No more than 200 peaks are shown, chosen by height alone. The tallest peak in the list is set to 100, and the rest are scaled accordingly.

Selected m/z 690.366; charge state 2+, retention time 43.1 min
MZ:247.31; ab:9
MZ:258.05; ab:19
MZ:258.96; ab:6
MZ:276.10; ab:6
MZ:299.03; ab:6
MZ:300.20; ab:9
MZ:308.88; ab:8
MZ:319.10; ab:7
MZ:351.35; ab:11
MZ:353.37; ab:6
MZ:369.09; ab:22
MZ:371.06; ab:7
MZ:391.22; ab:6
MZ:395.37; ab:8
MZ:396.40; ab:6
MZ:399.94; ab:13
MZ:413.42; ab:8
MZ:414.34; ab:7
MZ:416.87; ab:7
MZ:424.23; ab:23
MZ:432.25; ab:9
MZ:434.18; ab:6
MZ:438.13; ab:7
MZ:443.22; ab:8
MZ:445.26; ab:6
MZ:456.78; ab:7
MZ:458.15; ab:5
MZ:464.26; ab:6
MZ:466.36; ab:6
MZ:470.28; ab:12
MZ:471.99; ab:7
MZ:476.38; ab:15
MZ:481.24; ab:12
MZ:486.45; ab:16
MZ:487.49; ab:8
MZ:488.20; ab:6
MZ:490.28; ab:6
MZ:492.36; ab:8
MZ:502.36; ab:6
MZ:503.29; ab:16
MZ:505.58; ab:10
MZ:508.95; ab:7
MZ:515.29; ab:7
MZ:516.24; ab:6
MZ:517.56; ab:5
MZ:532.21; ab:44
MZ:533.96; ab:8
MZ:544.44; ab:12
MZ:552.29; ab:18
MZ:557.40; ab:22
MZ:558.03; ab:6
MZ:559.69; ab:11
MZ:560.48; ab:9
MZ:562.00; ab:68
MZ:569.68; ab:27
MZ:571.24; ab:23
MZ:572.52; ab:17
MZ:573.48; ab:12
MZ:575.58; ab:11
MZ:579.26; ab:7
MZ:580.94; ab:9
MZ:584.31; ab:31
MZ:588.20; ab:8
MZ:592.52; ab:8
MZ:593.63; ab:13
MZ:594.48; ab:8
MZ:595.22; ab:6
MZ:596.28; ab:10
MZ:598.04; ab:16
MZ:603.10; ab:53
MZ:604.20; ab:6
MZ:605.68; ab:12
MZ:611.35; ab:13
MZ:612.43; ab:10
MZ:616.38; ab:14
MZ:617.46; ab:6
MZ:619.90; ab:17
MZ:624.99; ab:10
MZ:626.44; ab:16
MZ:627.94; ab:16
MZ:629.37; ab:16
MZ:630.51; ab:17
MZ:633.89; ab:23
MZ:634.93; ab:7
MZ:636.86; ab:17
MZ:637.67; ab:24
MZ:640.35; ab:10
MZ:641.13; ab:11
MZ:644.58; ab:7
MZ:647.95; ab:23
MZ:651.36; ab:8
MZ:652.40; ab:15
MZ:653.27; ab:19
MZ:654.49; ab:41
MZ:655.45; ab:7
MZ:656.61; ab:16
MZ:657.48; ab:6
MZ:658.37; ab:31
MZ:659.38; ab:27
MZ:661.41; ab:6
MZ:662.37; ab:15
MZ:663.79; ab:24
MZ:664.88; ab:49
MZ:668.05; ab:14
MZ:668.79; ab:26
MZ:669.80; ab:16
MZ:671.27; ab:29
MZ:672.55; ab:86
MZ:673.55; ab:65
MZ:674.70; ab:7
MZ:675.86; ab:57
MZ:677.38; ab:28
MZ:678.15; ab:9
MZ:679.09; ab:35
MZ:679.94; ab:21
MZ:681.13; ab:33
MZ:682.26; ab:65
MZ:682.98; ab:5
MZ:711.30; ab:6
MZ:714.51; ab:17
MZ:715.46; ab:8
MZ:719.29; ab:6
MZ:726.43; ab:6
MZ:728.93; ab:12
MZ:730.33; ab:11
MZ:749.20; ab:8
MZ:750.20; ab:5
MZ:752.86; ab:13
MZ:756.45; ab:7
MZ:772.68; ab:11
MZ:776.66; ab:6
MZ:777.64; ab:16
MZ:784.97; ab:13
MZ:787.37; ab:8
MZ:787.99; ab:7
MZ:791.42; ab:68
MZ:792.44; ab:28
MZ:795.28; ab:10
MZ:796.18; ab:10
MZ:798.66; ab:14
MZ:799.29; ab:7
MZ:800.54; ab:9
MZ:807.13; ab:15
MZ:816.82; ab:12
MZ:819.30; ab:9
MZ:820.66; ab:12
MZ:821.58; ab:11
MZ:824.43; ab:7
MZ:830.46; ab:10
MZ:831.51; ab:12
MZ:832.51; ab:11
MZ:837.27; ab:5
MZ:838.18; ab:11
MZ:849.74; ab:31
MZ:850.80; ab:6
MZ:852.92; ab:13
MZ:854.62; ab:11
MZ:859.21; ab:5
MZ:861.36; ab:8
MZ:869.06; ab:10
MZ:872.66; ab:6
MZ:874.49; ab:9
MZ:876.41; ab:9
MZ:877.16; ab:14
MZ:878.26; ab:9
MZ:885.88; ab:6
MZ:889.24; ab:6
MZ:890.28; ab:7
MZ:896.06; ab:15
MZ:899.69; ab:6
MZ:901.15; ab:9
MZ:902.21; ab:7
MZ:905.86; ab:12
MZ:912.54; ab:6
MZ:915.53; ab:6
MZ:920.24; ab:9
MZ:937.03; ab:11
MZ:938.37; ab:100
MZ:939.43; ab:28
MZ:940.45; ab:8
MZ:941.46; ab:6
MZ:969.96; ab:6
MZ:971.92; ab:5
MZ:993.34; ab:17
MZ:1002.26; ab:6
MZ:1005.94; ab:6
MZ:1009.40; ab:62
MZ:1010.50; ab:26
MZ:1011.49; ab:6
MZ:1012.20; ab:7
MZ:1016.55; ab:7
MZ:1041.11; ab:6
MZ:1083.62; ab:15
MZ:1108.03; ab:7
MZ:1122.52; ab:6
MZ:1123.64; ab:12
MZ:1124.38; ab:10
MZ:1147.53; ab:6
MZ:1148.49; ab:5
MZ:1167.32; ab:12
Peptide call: TGVIAFTSAYHGR
Reliability: confident
Also possible: none close
Theoretical neutral mass: 1378.6993 Da | Share of listed intensity explained: 23% | Bond coverage: 7 of 12 | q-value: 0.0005 | Measured neutral mass: 1378.717 Da
What each peak is: 369.09 -> y3; 532.21 -> y4; 603.10 -> y5; 791.42 -> y7; 938.37 -> y8; 1009.40 -> y9; 1122.52 -> y10; 562.00 -> y10++; 258.05 -> b3; 424.23 -> b5-H2O; 571.24 -> b6-H2O; 681.13 -> precursor-H2O++; 682.26 -> precursor-NH3++; 604.20 -> y5 isotope; 792.44 -> y7 isotope; 939.43 -> y8 isotope; 1010.50 -> y9 isotope

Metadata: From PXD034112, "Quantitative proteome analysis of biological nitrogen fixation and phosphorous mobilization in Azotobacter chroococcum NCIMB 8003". The digest was prepared with trypsin. Spectra were acquired by CID fragmentation; the instrument was Orbitrap Fusion. Low-resolution MS/MS; allow 0.5 m/z on fragment masses.